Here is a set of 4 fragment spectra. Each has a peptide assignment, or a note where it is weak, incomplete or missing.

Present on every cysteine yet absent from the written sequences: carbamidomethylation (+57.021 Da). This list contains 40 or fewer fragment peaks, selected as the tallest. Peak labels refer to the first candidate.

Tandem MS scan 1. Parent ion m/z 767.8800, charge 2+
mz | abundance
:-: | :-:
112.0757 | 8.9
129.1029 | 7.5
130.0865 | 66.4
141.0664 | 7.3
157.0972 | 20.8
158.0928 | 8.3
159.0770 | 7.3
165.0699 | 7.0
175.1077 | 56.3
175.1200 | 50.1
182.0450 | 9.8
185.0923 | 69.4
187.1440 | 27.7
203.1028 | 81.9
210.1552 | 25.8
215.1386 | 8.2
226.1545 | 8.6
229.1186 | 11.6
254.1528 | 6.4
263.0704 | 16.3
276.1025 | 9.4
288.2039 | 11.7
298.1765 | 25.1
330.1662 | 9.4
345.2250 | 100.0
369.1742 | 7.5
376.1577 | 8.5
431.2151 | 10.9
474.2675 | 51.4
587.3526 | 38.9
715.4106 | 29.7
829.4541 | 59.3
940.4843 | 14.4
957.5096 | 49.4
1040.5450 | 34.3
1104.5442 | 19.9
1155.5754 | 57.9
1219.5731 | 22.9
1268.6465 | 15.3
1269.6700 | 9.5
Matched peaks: y3 at 345.2250; b2 at 203.1028; b2-H2O at 185.0923; y7 at 829.4541; y10-CH4SO at 1155.5754; a2 at 175.1077; y4 at 474.2675; y1 at 175.1200; y8 at 957.5096; y5 at 587.3526; y9-CH4SO at 1040.5450; y6 at 715.4106; internal TL-CO at 187.1440; b3-H2O at 298.1765; y10 at 1219.5731; y9 at 1104.5442; internal DM(ox) at 263.0704; y8-NH3 at 940.4843; y2 at 288.2039; internal LD at 229.1186; b4 at 431.2151; internal M(ox)Q at 276.1025; internal TLD at 330.1662; y1-NH3 at 158.0928; internal TL at 215.1386
Best candidate: TTLDM(ox)QNQLEGLR
Est. probability: 50%
Alternatives: TTIDM(ox)QNQLEGLR (50%)
Measured neutral mass: 1533.745 Da

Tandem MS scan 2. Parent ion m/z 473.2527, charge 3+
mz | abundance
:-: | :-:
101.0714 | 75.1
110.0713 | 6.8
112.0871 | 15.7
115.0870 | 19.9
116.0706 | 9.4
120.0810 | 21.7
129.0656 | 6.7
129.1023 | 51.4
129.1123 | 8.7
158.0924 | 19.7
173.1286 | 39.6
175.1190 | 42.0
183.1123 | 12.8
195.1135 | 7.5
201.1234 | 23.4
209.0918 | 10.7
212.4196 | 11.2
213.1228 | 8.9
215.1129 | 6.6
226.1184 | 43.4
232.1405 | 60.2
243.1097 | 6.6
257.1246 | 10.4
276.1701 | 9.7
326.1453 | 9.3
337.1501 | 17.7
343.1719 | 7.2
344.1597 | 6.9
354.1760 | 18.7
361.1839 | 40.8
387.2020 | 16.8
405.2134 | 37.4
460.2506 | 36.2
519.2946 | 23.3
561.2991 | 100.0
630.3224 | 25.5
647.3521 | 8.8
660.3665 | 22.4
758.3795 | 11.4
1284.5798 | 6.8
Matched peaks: y5 at 561.2991; Q immonium at 101.0714; y2 at 232.1405; internal PQ at 226.1184; y1 at 175.1190; y3 at 361.1839; internal VT-CO at 173.1286; b3 at 405.2134; y4 at 460.2506; b5 at 630.3224; internal VT at 201.1234; y6 at 660.3665; F immonium at 120.0810; y1-NH3 at 158.0924; internal PQQ at 354.1760; b3-H2O at 387.2020; R-NH3 immonium at 112.0871; internal VT-H2O at 183.1123; b6 at 758.3795; internal QQ at 257.1246; b2 at 276.1701; R immonium at 129.1123; y3-H2O at 343.1719; y3-NH3 at 344.1597; y2-NH3 at 215.1129
Best candidate: KFEPQQVTVEGR
Est. probability: 99%
PTMs: none | Molecular formula: C62H100N18O20 | Bond coverage: 9 of 11 | Organism: Cupriavidus necator | Measured neutral mass: 1416.736 Da

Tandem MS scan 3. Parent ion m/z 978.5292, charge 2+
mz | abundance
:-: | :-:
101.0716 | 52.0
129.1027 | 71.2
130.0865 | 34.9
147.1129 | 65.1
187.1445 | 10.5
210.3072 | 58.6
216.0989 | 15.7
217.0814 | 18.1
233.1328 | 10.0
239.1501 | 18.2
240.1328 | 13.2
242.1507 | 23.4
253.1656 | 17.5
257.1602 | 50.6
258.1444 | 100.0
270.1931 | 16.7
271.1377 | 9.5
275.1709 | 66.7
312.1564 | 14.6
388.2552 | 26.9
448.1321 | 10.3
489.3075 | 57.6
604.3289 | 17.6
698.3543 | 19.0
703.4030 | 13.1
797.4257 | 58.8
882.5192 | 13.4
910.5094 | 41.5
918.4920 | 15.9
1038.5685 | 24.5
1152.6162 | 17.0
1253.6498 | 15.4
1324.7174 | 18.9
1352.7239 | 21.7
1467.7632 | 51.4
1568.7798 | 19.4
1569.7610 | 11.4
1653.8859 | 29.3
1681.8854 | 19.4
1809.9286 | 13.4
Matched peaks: y2-NH3 at 258.1444; y1-H2O at 129.1027; y2 at 275.1709; y1 at 147.1129; b7 at 797.4257; y4 at 489.3075; Q immonium at 101.0716; b13 at 1467.7632; y2-H2O at 257.1602; b8 at 910.5094; y1-NH3 at 130.0865; a15 at 1653.8859; y3 at 388.2552; b9 at 1038.5685; internal LQ at 242.1507; b12 at 1352.7239; b14 at 1568.7798; b15 at 1681.8854; b6 at 698.3543; internal DT at 217.0814; y5 at 604.3289; b2-NH3 at 253.1656; b10 at 1152.6162; b2 at 270.1931; y8 at 918.4920; internal NT at 216.0989; b11 at 1253.6498; b16 at 1809.9286; a8 at 882.5192; y6 at 703.4030
Best candidate: LRGQNEVLQNTVDTLQK
Est. probability: 99%
PTMs: none | Molecular formula: C82H142N26O29 | Bond coverage: 12 of 16 | Organism: Cupriavidus necator | Measured neutral mass: 1955.044 Da

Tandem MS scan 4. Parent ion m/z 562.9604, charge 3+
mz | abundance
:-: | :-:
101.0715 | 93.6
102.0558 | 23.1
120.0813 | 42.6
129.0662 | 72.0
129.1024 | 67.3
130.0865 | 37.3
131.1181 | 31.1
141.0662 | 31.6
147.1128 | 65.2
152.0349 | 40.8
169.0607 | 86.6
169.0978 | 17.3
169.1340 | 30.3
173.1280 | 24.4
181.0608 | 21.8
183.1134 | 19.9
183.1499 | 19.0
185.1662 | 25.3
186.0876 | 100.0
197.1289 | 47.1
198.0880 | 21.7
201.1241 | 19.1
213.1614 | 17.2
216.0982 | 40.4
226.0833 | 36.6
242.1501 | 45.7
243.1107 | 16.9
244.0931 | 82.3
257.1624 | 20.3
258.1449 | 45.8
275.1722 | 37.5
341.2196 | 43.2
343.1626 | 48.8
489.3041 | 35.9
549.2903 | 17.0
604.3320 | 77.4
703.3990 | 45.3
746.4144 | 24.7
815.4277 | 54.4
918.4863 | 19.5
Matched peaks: b2 at 186.0876; Q immonium at 101.0715; b2-NH3 at 169.0607; y5 at 604.3320; y1-H2O at 129.1024; y1 at 147.1128; y14^2 at 815.4277; internal NEV at 343.1626; y2-NH3 at 258.1449; y6 at 703.3990; internal VLQ at 341.2196; y2 at 275.1722; y1-NH3 at 130.0865; y4 at 489.3041; E immonium at 102.0558; y2-H2O at 257.1624; y8 at 918.4863
Best candidate: GQNEVLQNTVDTLQK
Est. probability: 99%
PTMs: none | Molecular formula: C70H119N21O27 | Bond coverage: 8 of 14 | Organism: Cupriavidus necator | Measured neutral mass: 1685.859 Da

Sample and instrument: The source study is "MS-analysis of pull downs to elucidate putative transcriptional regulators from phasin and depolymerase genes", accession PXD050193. Organism: Cupriavidus necator H16. Promoter pull-down assays with crude protein extracts of a Ralstonia eutropha (Cupriavidus necator) H16-derived PHA copolymer-producing strain were used to find putative transcriptional regulators of the phasin gene phaP1 and the depolymerase genes phaZ3 and phaZ5. Extracts came from the growth phase (24 h, basal PHA) and the PHA-accumulation phase (72 h) on canola oil. Protease for the digest: trypsin. The spectra were recorded on Q Exactive HF. Charge deconvolution was applied to those fragments whose charge was readable.